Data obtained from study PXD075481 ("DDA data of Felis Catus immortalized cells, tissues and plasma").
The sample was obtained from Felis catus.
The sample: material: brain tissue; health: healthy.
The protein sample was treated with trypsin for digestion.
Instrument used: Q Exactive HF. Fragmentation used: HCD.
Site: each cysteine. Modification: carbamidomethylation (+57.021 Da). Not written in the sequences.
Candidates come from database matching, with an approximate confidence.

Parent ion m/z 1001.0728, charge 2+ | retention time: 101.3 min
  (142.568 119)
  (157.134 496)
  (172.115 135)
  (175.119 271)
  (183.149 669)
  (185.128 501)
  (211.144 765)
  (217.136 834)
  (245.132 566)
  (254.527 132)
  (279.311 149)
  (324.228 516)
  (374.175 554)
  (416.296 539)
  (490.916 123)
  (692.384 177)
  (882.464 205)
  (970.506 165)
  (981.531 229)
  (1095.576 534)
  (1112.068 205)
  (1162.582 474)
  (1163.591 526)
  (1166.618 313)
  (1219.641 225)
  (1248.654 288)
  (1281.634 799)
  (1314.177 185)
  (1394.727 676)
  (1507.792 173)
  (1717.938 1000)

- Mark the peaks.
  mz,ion
157.134,a2
175.119,y1
183.149,internal-PI-CO
185.128,b2
211.144,internal-PI
324.228,internal-PIL
416.296,y3
882.464,y7
981.531,y8
1095.576,y9
1166.618,y10
1281.634,y11
1394.727,y12
1507.792,y13
1717.938,y15

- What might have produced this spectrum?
  AIVPILLDANVSTYDKIR
Confidence: near certain, 99%